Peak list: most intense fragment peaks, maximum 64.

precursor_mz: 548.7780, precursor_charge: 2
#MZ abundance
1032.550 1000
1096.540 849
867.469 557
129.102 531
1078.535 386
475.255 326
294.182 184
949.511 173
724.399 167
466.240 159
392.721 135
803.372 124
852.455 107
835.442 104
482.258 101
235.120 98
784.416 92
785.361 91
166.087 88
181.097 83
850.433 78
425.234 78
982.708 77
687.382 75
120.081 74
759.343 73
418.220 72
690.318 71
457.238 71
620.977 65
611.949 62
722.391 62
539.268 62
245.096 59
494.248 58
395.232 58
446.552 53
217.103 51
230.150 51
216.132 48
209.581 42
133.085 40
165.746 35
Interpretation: M(+15.99)PQNKSTKF (high, 99%)
Calculated monoisotopic mass: 1095.5383 Da
Bond coverage: 7 of 8
Observed mass: 1095.541 Da
Residues whose order the peaks leave open: N4-K5
Explained peaks: 120.081 F immonium; 166.087 y1; 181.097 b2-CH4SO; 217.103 a2; 245.096 b2; 294.182 y2; 395.232 y3; 418.220 y7-NH3^2; 457.238 b8-H2O^2; 466.240 b8^2; 475.255 y8^2; 482.258 y4; 724.399 y6; 785.361 b7-H2O; 803.372 b7; 852.455 y7; 867.469 b8-CH4SO; 949.511 y8; 1096.540 prec

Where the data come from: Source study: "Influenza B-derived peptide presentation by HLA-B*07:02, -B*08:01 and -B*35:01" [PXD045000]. Biological source: Homo sapiens. Experimental condition: strain: C1R.B*35:01; material: B-lymphoblastoid cells; genotype: transfected with HLA-B*35:01; treatment: uninfected; extract: HLA class I peptides immunopurified with W6/32 antibody; fraction: pool 8. The experiment did not involve protease digestion of the sample. These spectra were measured on Q Exactive.